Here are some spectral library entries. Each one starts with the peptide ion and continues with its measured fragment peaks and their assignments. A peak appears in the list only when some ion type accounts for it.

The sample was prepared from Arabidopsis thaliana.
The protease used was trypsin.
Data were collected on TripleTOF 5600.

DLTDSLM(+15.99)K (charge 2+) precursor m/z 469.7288
129.104; 10 <y1-H2O>
147.113; 10 <y1>
201.124; 100 <a2>
203.067; 4 <int DS>
211.106; 6 <b2-H2O>
217.083; 11 <int TD>
229.118; 21 <b2>
230.151; 15 <y2-CH4SO>
286.105; 18 <int TDS-H2O>
294.147; 14 <y2>
304.115; 14 <int TDS>
312.161; 7 <b3-H2O>
330.164; 4 <b3>
407.231; 6 <y3>
417.197; 5 <int LTDS>
430.267; 20 <y4-CH4SO>
460.727; 13 <parent-H2O^2+>
494.261; 17 <y4>
545.294; 19 <y5-CH4SO>
609.296; 23 <y5>
646.340; 57 <y6-CH4SO>
710.339; 95 <y6>
774.342; 2 <b7-H2O>
Reliability: almost certain, 99%

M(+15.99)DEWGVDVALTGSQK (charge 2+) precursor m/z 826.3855
392.110; 70 <b3>
419.224; 30 <y4>
520.271; 70 <y5>
550.199; 50 <a4>
578.192; 30 <b4>
704.393; 71 <y7>
918.476; 60 <y9>
1017.539; 40 <y10>
1074.576; 60 <y11>
1260.645; 100 <y12>
Reliability: almost certain, 99%

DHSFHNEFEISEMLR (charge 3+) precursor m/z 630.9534
110.072; 10 <imm. H>
120.081; 9 <imm. F>
175.117; 10 <y1>
217.083; 10 <int SE>
225.100; 7 <a2>
235.082; 7 <b2-H2O>
253.095; 35 <b2>
277.118; 7 <int EF>
322.116; 12 <b3-H2O>
340.120; 14 <b3>
369.652; 14 <b6^2+>
402.217; 9 <y3-NH3>
419.242; 20 <y3>
434.176; 27 <b7^2+>
469.176; 8 <b4-H2O>
486.212; 8 <int SFHN>
487.196; 8 <b4>
507.705; 11 <b8^2+>
548.290; 19 <y4>
572.233; 11 <b9^2+>
606.248; 10 <b5-H2O>
624.262; 10 <b5>
624.953; 8 <parent-H2O^3+>
628.762; 8 <b10^2+>
635.321; 100 <y5>
738.300; 8 <b6>
748.401; 61 <y6>
811.372; 3 <y13-NH3^2+>
867.340; 22 <b7>
877.449; 65 <y7>
986.415; 3 <a8>
1014.411; 4 <b8>
1024.511; 29 <y8>
1126.423; 5 <b9-NH3>
1135.548; 5 <y9-H2O>
1143.464; 26 <b9>
1153.545; 8 <y9>
1249.578; 3 <y10-H2O>
1267.589; 13 <y10>
1343.557; 5 <b11>
1404.651; 3 <y11>
1638.739; 7 <y13>
Reliability: almost certain, 99%

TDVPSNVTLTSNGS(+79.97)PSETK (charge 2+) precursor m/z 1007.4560
217.079; 6 <b2>
248.160; 24 <y2>
288.159; 5 <a3>
316.153; 8 <b3>
359.196; 5 <y3-H2O>
398.203; 19 <int VPSN>
561.288; 47 <y5>
596.269; 10 <b6-H2O>
597.249; 5 <b6-NH3>
614.271; 8 <b6>
685.347; 6 <a7>
687.337; 10 <y7-H3PO4>
695.346; 10 <b7-H2O>
696.330; 14 <b7-NH3>
713.347; 47 <b7>
728.287; 10 <y6>
785.313; 23 <y7>
800.901; 27 <y16-H3PO4^2+>
801.381; 23 <y8-H3PO4>
849.885; 100 <y16^2+>
888.403; 11 <y9-H3PO4>
899.408; 27 <y17^2+>
927.479; 20 <b9>
958.467; 31 <parent-H3PO4^2+>
986.377; 49 <y9>
1010.516; 8 <b10-H2O>
1028.523; 14 <b10>
1069.423; 5 <y10-H2O>
1087.430; 77 <y10>
1183.496; 5 <y11-NH3>
1200.536; 37 <y11>
1203.598; 27 <y12-H3PO4>
1212.563; 5 <b12-NH3>
1283.563; 9 <y12-H2O>
1301.556; 88 <y12>
1302.672; 7 <y13-H3PO4>
1355.666; 10 <b14-H3PO4>
1400.614; 18 <y13>
1503.728; 10 <y15-H3PO4>
1600.776; 10 <y16-H3PO4>
1681.720; 3 <y16-NH3>
1698.774; 28 <y16>
1766.748; 7 <b17>
1867.827; 6 <b18>
Reliability: almost certain, 99%

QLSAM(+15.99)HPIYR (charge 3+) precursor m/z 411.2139
110.072; 24 <imm. H>
136.075; 14 <imm. Y>
175.119; 13 <y1>
183.148; 6 <int PI-CO>
211.145; 6 <int PI>
321.157; 13 <y2-NH3>
338.181; 19 <y2>
416.711; 5 <y6^2+>
451.263; 14 <y3>
530.307; 4 <y4-H2O>
531.295; 4 <y4-NH3>
548.317; 100 <y4>
685.376; 6 <y5>
768.413; 5 <y6-CH4SO>
832.402; 4 <y6>
903.445; 6 <y7>
Reliability: almost certain, 99%